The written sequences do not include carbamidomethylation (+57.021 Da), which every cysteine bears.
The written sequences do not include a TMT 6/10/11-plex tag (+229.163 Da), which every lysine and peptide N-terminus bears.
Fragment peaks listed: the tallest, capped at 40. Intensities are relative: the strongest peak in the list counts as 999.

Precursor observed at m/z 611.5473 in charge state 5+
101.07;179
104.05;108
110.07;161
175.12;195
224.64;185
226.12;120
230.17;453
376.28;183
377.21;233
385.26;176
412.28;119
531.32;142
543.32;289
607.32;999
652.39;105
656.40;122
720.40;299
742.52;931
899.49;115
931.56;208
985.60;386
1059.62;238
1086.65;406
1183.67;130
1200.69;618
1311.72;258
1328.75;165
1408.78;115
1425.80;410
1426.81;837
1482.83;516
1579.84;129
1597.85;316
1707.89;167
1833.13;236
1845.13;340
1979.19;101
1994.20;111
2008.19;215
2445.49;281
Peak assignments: {"y1": 376.28, "y3": 652.39, "b4": 931.56, "b5": 1059.62, "imm(Q)": 101.07, "imm(H)": 110.07, "intact tag": 230.17}
Likeliest peptide: KTQDQISNIKYHEEFEK (prob. 0.90)
Theoretical neutral mass: 3052.7005 Da | Precursor error: -0.1 ppm | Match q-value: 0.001 | Species: Homo sapiens | Neutral mass: 3052.700 Da

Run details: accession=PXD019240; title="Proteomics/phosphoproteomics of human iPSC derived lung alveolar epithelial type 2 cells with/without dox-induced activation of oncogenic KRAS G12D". Sample organism: Homo sapiens. Recorded for this sample: strain: iPSC line with NKX2-1 GFP and SFTPC tdTomato reporters; material: iPSC-derived alveolar epithelial type 2 cells; genotype: doxycycline-inducible KRAS G12D in AAVS1; extract: whole proteome; tmt mix: doxycycline vs vehicle. Cleavage enzyme: trypsin. MS instrument: Q Exactive HF-X. Note that fragments of known charge are reported as if singly charged.